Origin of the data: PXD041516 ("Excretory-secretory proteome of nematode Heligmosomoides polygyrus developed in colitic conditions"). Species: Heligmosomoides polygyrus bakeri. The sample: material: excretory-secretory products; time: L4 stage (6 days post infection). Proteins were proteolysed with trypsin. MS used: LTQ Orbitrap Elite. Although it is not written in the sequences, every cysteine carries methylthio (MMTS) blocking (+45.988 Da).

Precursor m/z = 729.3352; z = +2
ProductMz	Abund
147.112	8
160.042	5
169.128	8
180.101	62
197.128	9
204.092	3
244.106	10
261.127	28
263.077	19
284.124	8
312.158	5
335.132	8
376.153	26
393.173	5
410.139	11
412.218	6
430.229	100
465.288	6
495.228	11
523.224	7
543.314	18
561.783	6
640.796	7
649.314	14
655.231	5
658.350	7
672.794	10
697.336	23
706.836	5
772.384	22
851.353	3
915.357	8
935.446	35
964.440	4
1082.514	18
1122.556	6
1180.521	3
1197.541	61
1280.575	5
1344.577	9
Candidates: {"IM[+15.9949]DFYNDLPADK": "very high, 99%"}
Modifications: oxidation on M2
Calculated mass: 1456.6544 Da
Precursor mass error: +1.0 ppm
Bond coverage: 8 of 11
Protein match: F-BAR domain-containing protein (HPBE_LOCUS9834, A0A3P7ZEG5)
Fragment annotation: 147.112 -> y1, 197.128 -> b2-CH4SO, 261.127 -> b2, 284.124 -> internal PAD, 376.153 -> b3, 410.139 -> internal M[+15.9949]DF, 412.218 -> y4-H2O, 430.229 -> y4, 495.228 -> a4, 523.224 -> b4, 543.314 -> y5, 640.796 -> y11-CH4SO++, 672.794 -> y11++, 697.336 -> precursor-CH4SO++, 772.384 -> y7, 851.353 -> b7-CH4SO, 915.357 -> b7, 935.446 -> y8, 964.440 -> b8-CH4SO, 1082.514 -> y9, 1180.521 -> y10-NH3, 1197.541 -> y10, 1280.575 -> y11-CH4SO, 1344.577 -> y11